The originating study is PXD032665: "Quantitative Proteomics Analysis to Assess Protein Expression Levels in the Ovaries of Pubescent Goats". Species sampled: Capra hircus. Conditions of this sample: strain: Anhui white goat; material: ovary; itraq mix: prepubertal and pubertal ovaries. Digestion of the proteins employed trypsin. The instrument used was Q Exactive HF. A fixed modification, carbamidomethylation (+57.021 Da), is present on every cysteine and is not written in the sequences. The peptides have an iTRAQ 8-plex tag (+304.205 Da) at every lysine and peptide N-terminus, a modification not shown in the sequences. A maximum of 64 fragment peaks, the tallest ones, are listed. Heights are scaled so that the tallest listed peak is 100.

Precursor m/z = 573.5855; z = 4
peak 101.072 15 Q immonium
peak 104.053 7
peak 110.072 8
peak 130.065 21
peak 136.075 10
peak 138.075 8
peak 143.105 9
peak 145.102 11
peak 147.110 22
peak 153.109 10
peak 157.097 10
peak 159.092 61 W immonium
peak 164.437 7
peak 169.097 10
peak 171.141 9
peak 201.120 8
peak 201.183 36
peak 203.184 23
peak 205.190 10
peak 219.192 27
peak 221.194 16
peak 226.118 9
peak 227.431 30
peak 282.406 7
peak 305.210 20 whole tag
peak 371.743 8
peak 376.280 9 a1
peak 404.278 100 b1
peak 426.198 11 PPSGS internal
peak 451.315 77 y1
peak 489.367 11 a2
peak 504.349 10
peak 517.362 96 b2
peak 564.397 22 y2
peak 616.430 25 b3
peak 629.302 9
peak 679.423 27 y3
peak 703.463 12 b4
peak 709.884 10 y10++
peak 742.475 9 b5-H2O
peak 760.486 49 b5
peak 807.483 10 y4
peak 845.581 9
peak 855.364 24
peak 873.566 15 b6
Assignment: VLVSGLPPSGSWQDLK [near certain]
Mass error: -0.8 ppm
Matched intensity: 61%
Cleavages seen: 10 of 15